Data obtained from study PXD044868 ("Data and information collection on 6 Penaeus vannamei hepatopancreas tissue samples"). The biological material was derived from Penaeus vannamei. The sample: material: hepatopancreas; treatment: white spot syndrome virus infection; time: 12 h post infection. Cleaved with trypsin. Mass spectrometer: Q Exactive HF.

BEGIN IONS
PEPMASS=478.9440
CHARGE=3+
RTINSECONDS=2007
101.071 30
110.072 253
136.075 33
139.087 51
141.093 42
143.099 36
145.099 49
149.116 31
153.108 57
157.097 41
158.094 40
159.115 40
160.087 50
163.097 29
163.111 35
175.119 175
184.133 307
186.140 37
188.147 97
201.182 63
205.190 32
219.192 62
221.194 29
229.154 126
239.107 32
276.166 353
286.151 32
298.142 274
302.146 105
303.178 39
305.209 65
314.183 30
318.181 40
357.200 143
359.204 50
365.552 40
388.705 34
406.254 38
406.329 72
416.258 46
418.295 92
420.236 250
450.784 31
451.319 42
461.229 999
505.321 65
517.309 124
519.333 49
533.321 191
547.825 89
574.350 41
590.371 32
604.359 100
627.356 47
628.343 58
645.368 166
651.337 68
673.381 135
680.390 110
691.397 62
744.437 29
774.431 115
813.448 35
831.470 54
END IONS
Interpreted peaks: 175.12 -> y1 +R, 303.18 -> y2 +Q, 416.26 -> y3 +L, 517.31 -> y4 +T, 645.37 -> y5 +Q, 744.44 -> y6 +V, 831.47 -> y7 +S, 420.24 -> b1 +(itraq8)-D, 533.32 -> b2 +L, 604.36 -> b3 +A, 691.40 -> b4 +S, 158.09 -> y1-NH3, 286.15 -> y2-NH3, 627.36 -> y5-H2O, 628.34 -> y5-NH3, 314.18 -> y5-H2O++, 813.45 -> y7-H2O, 673.38 -> b4-H2O, 505.32 -> a2, 101.07 -> Imm-Q
Leading candidate: (itraq8)-DLASVQTLQR (confidence 99%)
Monoisotopic mass: 1433.8145 Da
Precursor error: -3.0 ppm
Matched intensity: 28%
Backbone bonds with an ion: 9 of 9
Protein: Spectrin alpha chain (C7M84_018870, A0A3R7LUE4)
Protein positions: 290-299
Neutral mass: 1433.810 Da
Order not shown by the fragments: none